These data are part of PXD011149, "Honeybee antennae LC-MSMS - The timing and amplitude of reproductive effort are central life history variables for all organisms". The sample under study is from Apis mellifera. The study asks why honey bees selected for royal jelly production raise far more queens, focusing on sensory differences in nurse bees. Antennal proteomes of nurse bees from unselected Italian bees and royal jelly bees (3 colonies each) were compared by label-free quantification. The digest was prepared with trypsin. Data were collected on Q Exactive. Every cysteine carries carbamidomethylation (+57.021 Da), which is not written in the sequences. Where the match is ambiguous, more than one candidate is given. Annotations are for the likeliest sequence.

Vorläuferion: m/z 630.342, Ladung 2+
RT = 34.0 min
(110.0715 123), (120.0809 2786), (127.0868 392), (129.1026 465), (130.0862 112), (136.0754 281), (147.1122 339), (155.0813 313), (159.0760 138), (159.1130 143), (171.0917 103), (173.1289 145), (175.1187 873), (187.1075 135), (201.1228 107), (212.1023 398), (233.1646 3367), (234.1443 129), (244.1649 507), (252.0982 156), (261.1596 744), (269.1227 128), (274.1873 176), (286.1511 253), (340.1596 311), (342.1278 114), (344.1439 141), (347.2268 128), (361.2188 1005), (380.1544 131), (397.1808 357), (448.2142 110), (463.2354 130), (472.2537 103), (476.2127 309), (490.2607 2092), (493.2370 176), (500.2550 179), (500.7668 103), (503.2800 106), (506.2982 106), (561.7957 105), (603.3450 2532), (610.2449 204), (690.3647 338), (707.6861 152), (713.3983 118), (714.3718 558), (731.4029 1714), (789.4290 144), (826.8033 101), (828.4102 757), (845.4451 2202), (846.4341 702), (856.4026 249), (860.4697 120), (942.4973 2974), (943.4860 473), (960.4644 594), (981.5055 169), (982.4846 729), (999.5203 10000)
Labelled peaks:
y1 +R 175.1187
y2 +V 274.1873
y3 +S 361.2188
y4 +E 490.2607
y5 +I 603.3450
y6 +Q 731.4029
y7 +N 845.4451
y8 +P 942.4973
y9 +G 999.5203
b2 +FI 261.1596
y4-H2O 472.2537
y6-H2O 713.3983
y6-NH3 714.3718
y8-NH3^2 463.2354
y9-H2O 981.5055
y9-NH3 982.4846
a2 233.1646
internal GP-CO 127.0868
internal GP 155.0813
internal SV-CO 159.1130
internal SV 187.1075
internal PN 212.1023
internal GPN 269.1227
internal PNQ 340.1596
internal GPNQ 397.1808
immonium F 120.0809
Likeliest peptide: FIGPNQIESVR
Reliability: very strong, 99%
Mods: none; Calculated mass: 1258.6670 Da; Cleavages seen: 9 of 10; Source protein: Endocuticle structural glycoprotein SgAbd-1 (LOC724624, A0A7M7FXX6); Taxon: Apis mellifera; Neutral mass: 1258.669 Da; Residues the ladder does not order: F1-I2